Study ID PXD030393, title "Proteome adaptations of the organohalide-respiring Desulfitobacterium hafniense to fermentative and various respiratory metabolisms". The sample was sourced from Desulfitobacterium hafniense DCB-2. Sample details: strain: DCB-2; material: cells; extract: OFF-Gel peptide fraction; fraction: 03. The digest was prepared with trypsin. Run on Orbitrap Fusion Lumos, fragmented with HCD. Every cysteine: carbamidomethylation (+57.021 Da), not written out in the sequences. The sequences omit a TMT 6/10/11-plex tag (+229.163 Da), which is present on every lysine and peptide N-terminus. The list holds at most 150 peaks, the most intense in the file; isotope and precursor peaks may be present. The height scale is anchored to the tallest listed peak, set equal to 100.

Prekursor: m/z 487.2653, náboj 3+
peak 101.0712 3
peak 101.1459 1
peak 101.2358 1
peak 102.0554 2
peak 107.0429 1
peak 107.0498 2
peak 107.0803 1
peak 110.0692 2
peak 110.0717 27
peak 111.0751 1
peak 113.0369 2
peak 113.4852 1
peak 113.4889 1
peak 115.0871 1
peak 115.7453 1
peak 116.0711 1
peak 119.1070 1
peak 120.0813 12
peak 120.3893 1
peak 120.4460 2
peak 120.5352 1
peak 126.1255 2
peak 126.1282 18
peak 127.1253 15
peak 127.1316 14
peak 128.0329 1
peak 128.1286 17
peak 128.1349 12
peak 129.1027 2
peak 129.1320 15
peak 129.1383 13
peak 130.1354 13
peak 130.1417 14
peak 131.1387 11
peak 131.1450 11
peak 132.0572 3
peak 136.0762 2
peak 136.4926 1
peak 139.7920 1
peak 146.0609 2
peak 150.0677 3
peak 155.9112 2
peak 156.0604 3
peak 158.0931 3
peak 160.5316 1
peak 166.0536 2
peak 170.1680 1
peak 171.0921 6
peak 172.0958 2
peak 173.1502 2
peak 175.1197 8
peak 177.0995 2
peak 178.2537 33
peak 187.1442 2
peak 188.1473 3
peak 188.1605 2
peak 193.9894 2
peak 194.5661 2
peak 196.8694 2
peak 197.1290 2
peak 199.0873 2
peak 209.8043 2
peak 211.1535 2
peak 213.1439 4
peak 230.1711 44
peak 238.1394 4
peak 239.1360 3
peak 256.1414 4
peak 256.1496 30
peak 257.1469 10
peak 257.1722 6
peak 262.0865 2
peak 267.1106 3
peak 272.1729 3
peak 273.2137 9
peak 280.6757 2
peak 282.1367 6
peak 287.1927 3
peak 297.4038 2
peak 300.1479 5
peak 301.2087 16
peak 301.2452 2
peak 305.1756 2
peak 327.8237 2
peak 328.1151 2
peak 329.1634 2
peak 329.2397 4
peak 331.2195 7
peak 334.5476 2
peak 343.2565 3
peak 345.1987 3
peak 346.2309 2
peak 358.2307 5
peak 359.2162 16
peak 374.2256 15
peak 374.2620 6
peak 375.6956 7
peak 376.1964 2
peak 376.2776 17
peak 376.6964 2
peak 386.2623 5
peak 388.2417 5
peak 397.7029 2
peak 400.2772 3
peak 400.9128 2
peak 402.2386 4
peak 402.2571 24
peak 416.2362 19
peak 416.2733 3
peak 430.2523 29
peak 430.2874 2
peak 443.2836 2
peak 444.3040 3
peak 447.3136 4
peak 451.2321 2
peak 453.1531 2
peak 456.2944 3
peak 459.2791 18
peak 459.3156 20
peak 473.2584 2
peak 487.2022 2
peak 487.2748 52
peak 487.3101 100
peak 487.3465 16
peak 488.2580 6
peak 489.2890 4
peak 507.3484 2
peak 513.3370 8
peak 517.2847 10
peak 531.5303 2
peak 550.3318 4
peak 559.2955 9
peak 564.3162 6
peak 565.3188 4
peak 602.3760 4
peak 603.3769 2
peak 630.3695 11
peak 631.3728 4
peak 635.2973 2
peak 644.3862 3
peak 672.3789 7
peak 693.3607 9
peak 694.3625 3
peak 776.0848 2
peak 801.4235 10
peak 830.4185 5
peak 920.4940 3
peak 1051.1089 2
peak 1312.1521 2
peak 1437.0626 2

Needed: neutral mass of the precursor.
1458.774 Da, from (m/z − 1.00728) × 3.

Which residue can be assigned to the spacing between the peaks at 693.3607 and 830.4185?
The spacing comes out at 137.0578. That corresponds to histidine (H), residue mass 137.0589.

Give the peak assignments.
m/z 230.17: tag ion
m/z 110.07: H immonium
m/z 416.24: b2
m/z 126.13: tag reporter
m/z 128.13: tag reporter
m/z 301.21: b1
m/z 129.13: tag reporter
m/z 127.13: tag reporter
m/z 127.13: tag reporter
m/z 130.14: tag reporter
m/z 130.14: tag reporter
m/z 129.14: tag reporter
m/z 128.13: tag reporter
m/z 120.08: F immonium
m/z 131.14: tag reporter
m/z 630.37: b4
m/z 131.15: tag reporter
m/z 517.28: b3
m/z 693.36: y5
m/z 273.21: a1
m/z 175.12: y1
m/z 564.32: y4
m/z 388.24: a2
m/z 830.42: y6
m/z 489.29: a3
m/z 565.32: y4 M+1
m/z 602.38: a4
m/z 631.37: b4 M+1
m/z 694.36: y5 M+1
m/z 158.09: y1-NH3
m/z 603.38: a4 M+1
m/z 451.23: y3
m/z 102.06: E immonium
m/z 126.13: tag reporter
m/z 111.08: H immonium M+1

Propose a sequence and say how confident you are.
{"ADTLHELFER": "very high, 99%"}

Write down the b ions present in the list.
b1, b2, b3 and b4.

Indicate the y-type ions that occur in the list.
y1, y3, y4, y5 and y6.